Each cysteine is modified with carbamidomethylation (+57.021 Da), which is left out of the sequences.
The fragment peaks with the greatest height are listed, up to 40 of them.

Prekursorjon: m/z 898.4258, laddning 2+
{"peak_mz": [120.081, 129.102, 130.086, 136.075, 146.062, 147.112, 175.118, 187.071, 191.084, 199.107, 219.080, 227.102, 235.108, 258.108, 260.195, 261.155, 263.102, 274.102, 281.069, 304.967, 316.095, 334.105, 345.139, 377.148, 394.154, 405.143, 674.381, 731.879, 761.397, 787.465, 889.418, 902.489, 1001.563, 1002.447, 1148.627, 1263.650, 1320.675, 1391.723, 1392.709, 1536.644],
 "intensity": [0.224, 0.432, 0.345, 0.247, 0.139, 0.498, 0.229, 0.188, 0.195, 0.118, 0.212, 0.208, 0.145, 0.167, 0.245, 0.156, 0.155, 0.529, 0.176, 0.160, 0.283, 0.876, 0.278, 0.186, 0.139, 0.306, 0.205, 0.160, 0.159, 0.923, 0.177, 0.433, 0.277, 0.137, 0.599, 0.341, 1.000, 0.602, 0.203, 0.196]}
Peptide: MSDAAGDFVDIREEIK
Confidence: 99%
Could also be: nothing close
Mods: none | Monoisotopic mass: 1794.8458 Da | Precursor mass error: -4.9 ppm | Share of listed intensity explained: 83% | Bonds covered: 12 of 15 | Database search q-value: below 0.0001 | Species: Mus musculus | Observed mass: 1794.837 Da | Residues whose order the peaks leave open: M1-S2, R12-E14
Matched peaks:
m/z 147.11: y1
m/z 260.20: y2
m/z 674.38: y5
m/z 787.47: y6
m/z 902.49: y7
m/z 1001.56: y8
m/z 1148.63: y9
m/z 1263.65: y10
m/z 1320.68: y11
m/z 1391.72: y12
m/z 731.88: y13^2+
m/z 219.08: b2
m/z 334.11: b3
m/z 405.14: b4
m/z 1536.64: b14
m/z 129.10: y1-H2O
m/z 130.09: y1-NH3
m/z 316.10: b3-H2O
m/z 191.08: a2
m/z 377.15: a4
m/z 889.42: prec-H2O^2+
m/z 187.07: int(DA)
m/z 235.11: int(DF-CO)
m/z 258.11: int(DAA)
m/z 263.10: int(DF)
m/z 274.10: int(SDA)
m/z 345.14: int(SDAA)
m/z 120.08: Imm-F

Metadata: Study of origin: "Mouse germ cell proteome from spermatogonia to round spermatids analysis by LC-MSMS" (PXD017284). The specimen is from Mus musculus. Sample details: material: male germ cells; fraction: fraction 1. Enzymatic digestion was performed using trypsin. The instrument was Q Exactive HF, and the fragmentation method was HCD.